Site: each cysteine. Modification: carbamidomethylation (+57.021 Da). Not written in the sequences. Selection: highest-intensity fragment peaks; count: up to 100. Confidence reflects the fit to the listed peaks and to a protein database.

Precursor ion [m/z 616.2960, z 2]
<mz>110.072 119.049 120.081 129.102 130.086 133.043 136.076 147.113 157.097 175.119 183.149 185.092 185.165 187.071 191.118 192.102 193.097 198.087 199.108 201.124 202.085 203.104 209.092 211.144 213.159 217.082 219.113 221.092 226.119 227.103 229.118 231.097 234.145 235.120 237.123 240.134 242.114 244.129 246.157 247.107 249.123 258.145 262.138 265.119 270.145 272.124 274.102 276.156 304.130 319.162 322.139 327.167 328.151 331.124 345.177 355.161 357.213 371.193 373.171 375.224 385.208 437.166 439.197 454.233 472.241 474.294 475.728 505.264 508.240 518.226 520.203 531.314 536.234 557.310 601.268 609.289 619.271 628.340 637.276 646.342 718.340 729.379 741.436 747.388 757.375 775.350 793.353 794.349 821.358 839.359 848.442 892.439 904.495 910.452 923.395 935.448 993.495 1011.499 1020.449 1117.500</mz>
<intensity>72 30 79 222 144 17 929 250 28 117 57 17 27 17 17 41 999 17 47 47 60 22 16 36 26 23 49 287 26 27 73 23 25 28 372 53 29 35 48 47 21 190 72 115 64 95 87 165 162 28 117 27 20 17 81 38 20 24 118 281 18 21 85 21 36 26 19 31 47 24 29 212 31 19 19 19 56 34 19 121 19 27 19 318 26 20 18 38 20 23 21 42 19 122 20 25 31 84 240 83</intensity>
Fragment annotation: 129.10 [y1-H2O], 130.09 [y1-NH3], 136.08 [imm Y], 147.11 [y1], 157.10 [internal GV], 193.10 [a2], 201.12 [internal VE-CO], 217.08 [internal TD], 221.09 [b2], 229.12 [internal VE], 237.12 [internal YT-CO], 247.11 [internal YT-H2O], 258.15 [y2-H2O], 265.12 [internal YT], 272.12 [internal DGV], 274.10 [internal TDG], 276.16 [y2], 304.13 [b3-H2O], 322.14 [b3], 357.21 [y3-H2O], 371.19 [internal DGVV], 373.17 [internal TDGV], 375.22 [y3], 385.21 [internal GVVE], 437.17 [internal YTDG], 474.29 [y4], 531.31 [y5], 646.34 [y6], 729.38 [y7-H2O], 747.39 [y7], 839.36 [b8-H2O], 892.44 [y8-H2O], 910.45 [y8], 993.50 [y9-H2O], 1011.50 [y9]
Interpretation: GYTYTDGVVEK, probability 99%
Molecular formula: C55H82N12O20
Calculated monoisotopic mass: 1230.5768 Da
Mass error: +0.5 ppm
Bonds covered: 9 of 10
Observed mass: 1230.577 Da

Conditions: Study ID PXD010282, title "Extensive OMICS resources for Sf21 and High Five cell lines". The study's record names Spodoptera frugiperda and Trichoplusia ni. Sample details: strain: Sf21; material: cells; extract: tryptic peptides, high pH reversed-phase prefractionated; method: MaxQuant Andromeda peak list, HCD FTMS. Digestion enzyme: trypsin. Multiply charged fragments may be listed at their singly charged m/z, since the data were charge-deconvoluted.